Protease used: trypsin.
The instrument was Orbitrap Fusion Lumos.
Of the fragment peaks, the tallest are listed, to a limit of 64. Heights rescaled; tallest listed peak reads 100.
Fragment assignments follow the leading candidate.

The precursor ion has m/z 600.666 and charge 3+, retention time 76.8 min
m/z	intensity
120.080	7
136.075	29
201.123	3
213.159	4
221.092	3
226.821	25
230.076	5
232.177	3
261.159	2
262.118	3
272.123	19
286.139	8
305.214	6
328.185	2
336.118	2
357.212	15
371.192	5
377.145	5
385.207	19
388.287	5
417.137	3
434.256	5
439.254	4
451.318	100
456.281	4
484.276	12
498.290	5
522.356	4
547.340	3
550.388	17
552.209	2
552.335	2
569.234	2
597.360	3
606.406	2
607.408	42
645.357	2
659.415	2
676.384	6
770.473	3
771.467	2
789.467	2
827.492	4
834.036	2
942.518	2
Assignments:
451.318: y1 +K(+304.21)
550.388: y2 +V
607.408: y3 +G
770.473: y4 +Y
827.492: y5 +G
942.518: y6 +D
272.123: b3 +VGD
385.207: b4 +I
484.276: b5 +V
597.360: b6 +I
357.212: a4
456.281: a5
213.159: internal IV
221.092: internal GY
230.076: internal ND
261.159: internal IF
262.118: internal FN
286.139: internal GDI
328.185: internal DIV
336.118: internal DGY
377.145: internal FND
120.080: F immonium
136.075: Y immonium
305.214: tag ion
Top hit: VGDIVIFNDGYGVK(+304.21)
Estimated probability: 99%
Modifications: a TMTpro tag on K14; Formula: C77[13C]7H131N17[15N]2O24; Calculated mass: 1798.9790 Da; Matched intensity: 79%; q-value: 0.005